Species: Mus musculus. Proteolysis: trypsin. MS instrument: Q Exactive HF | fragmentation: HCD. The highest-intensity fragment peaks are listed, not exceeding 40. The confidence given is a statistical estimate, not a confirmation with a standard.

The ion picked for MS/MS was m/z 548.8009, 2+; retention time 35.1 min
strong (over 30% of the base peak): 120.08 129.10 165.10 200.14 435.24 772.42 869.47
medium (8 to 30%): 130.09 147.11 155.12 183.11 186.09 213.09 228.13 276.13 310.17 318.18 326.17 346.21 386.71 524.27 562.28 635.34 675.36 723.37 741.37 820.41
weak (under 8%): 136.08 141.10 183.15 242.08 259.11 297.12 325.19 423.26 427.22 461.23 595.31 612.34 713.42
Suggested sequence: NLPPLTDAQK
Conf.: confident
Other possibilities: none in contention
Mods: none
Chemical formula: C48H81N13O16
Intensity explained: 51%
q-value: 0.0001
From protein: COP9 signalosome complex subunit 7a (Cops7a, Q9CZ04)
Observed mass: 1095.587 Da
Stretches of unproven order: N1-L2, A8-Q9
Peak labels: 129.10 y1-H2O, 130.09 y1-NH3, 147.11 y1, 200.14 a2, 228.13 b2, 325.19 b3, 346.21 y3, 386.71 y7++, 427.22 int(PLTD), 435.24 y8++, 461.23 y4, 524.27 int(PPLTD), 562.28 y5, 595.31 int(PPLTDA), 675.36 y6, 772.42 y7, 869.47 y8